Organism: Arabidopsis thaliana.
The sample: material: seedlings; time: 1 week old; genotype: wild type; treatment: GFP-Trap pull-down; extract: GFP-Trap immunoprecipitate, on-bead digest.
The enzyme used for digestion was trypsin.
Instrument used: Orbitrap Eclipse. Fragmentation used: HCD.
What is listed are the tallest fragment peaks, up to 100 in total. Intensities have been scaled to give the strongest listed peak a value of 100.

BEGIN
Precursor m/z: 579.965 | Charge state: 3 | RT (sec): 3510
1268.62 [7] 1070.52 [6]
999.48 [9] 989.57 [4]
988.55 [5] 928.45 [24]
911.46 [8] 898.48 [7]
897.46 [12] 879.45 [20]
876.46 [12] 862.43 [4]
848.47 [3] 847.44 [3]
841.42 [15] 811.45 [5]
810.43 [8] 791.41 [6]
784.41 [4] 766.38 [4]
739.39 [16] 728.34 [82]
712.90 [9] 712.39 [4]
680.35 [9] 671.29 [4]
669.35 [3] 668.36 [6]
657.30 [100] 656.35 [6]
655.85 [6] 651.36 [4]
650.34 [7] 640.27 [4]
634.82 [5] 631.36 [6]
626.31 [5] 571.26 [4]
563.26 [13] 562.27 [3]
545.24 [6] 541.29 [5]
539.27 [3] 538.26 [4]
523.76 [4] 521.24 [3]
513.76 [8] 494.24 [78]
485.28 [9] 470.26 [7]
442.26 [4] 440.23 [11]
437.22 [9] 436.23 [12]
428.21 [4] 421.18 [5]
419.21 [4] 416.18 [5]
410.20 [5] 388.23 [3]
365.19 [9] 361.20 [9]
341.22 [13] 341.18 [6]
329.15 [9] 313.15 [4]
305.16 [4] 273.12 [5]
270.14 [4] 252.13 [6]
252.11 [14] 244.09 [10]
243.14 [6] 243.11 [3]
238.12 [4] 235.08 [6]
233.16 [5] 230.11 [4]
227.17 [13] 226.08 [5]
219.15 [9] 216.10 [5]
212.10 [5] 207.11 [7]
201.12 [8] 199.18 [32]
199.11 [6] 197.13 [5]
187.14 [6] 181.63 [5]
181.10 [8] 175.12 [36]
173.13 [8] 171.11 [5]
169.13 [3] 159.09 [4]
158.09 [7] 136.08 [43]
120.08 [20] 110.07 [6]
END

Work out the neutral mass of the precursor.
The value is 1736.873 Da, the product of (m/z − 1.00728) and 3.

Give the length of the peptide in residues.
16 residues.

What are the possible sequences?
1) IINEPTAASLAYGFDR - 0.99

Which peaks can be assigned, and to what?
120.08 F immonium | 136.08 Y immonium | 158.09 y1-NH3 | 171.11 int(PT-CO) | 173.13 int(SL-CO) | 175.12 y1 | 181.10 int(PT-H2O) | 199.11 int(PT) | 199.18 a2 | 201.12 int(SL) | 212.10 int(AAS-H2O) | 216.10 int(NE-CO) | 226.08 int(NE-H2O) | 227.17 b2 | 230.11 int(AAS) | 244.09 int(NE) | 252.13 int(PTA-H2O) | 270.14 int(PTA) | 273.12 y2-NH3 | 329.15 y5++ | 341.18 int(PTAA) | 341.22 b3 | 419.21 y3-H2O | 428.21 int(PTAAS) | 437.22 y3 | 442.26 a4 | 470.26 b4 | 494.24 y4 | 626.31 y12-NH3++ | 634.82 y12++ | 640.27 y5-NH3 | 650.34 b6-H2O | 657.30 y5 | 668.36 b6 | 728.34 y6 | 739.39 b7 | 810.43 b8 | 841.42 y7 | 879.45 b9-H2O | 897.46 b9 | 928.45 y8 | 999.48 y9 | 1070.52 y10 | 1268.62 y12

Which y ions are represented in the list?
y1, y3, y4, y5, y6, y7, y8, y9, y10 and y12.